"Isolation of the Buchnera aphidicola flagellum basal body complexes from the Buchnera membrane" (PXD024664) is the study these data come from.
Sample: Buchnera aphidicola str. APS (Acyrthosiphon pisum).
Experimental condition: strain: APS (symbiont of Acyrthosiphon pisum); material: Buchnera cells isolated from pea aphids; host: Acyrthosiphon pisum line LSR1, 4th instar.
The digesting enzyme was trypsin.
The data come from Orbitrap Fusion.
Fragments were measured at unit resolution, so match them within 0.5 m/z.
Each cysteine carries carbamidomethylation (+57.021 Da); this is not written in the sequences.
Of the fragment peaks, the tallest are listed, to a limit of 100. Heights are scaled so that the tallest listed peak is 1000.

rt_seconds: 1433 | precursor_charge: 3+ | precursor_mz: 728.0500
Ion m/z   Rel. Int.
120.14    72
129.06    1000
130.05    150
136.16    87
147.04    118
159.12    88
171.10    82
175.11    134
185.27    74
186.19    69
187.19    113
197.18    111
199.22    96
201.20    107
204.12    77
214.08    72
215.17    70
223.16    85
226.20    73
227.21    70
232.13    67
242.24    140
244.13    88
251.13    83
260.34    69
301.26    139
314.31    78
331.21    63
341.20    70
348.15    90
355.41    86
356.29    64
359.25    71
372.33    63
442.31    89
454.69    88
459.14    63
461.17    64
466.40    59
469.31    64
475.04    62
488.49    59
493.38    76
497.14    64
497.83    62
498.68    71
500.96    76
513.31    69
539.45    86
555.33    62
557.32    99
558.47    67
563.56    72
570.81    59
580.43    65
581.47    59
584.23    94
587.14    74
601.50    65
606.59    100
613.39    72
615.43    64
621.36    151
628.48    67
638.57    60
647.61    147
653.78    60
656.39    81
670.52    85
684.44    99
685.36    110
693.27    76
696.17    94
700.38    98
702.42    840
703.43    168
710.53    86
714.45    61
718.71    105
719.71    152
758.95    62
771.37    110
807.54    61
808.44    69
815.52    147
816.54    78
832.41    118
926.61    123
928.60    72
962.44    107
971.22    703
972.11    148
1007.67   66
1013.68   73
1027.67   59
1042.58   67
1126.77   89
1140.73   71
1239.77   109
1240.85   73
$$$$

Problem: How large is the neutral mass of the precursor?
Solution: 2181.128 Da, found by subtracting 1.00728 from the m/z and multiplying the difference by 3.

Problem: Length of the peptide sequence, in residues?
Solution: Number of residues: 19.

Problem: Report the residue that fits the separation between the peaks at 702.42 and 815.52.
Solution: The separation is 113.10, consistent with leucine or isoleucine (L/I) at residue mass 113.08.

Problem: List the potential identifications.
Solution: KIPTDQDVDKNLLPQENSK, probability 0.99

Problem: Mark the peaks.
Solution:
m/z 129.06: y1-H2O
m/z 147.04: y1
m/z 242.24: b2
m/z 331.21: y3-NH3
m/z 348.15: y3
m/z 555.33: b5
m/z 570.81: b10 2+
m/z 685.36: y6-NH3 or y18 3+
m/z 702.42: y6
m/z 703.43: y6 isotope
m/z 815.52: y7
m/z 816.54: y7 isotope
m/z 928.60: y8
m/z 971.22: y17 2+
m/z 1027.67: y18 2+
m/z 1042.58: y9
m/z 1140.73: b10

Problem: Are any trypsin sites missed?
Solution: 2 skipped, after K1 and K10.

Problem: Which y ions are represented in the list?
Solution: y1, y3, y6, y7, y8, y9, y17 and y18.